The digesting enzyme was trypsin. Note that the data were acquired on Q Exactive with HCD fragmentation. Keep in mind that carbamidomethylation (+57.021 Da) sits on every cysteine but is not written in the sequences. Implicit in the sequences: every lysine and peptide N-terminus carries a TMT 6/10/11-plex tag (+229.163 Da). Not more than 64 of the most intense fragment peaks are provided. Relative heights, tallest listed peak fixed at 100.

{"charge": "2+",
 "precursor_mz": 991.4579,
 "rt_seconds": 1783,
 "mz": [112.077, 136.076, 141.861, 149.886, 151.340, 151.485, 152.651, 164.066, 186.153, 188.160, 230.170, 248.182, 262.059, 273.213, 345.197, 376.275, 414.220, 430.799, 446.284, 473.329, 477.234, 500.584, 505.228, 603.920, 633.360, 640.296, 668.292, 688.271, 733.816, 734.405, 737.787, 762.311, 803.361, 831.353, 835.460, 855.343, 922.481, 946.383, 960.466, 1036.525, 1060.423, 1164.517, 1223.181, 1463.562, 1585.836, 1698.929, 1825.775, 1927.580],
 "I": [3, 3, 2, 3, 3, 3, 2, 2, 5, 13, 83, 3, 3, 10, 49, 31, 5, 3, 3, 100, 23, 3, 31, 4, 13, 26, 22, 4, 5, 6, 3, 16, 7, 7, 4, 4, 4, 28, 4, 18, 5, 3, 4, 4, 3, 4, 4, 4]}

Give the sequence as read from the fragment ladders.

The precursor ion (m/z 991.4579, charge 2+) has a neutral mass of 1980.901 Da.

Beginning at water plus a proton (19.018), read the y ions from the C-terminus:
y1 376.275: +357.257 = K(+229.16)
y2 473.329: +97.054 = P
y3 633.360: +160.031 = C(+57.02)
y4 734.405: +101.045 = T
y5 835.460: +101.055 = T
y6 922.481: +87.021 = S
y7 1036.525: +114.044 = N
Beyond the last y ion, up to the whole peptide (MH+): 945.38 = a stretch that the mass alone does not identify

Reading the b ions from the N-terminus, with a proton (1.007) as the start:
b1 345.197: +344.190 = D with the terminal +229.16
b2 505.228: +160.031 = C(+57.02)
b3 668.292: +163.064 = Y
b4 831.353: +163.061 = Y
b5 946.383: +115.030 = D
b6 1060.423: +114.040 = N

So the match is DCYYDNSTTCPK, and its mass works out to 1980.896 Da.

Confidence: 0.99
Fragment assignments: 136.076 = immonium Y, 230.170 = intact tag, 345.197 = b1, 376.275 = y1, 473.329 = y2, 477.234 = a2, 505.228 = b2, 633.360 = y3, 640.296 = a3, 668.292 = b3, 734.405 = y4, 803.361 = a4, 831.353 = b4, 835.460 = y5, 922.481 = y6, 946.383 = b5, 1036.525 = y7, 1060.423 = b6